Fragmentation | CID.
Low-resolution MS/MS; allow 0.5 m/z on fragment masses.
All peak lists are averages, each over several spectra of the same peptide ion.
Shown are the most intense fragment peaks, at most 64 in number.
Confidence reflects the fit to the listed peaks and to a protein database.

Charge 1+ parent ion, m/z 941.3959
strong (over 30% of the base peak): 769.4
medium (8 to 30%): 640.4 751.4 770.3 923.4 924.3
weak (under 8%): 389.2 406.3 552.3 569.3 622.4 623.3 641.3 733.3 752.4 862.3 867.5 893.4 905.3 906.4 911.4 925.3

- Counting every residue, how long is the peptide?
  9 amino acid residues.

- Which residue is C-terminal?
  Arginine, written R.

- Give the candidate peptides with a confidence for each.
  GDEAYSGSR
Chance of being right: 0.99
Next best: none found

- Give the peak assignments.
  640.4 = y(6), 769.4 = y(7), 751.4 = y(7)-H2O, 923.4 = precursor-H2O, 641.3 = y(6) isotope, 752.4 = y(7)-H2O isotope, 770.3 = y(7) isotope

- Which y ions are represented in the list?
  y6 and y7.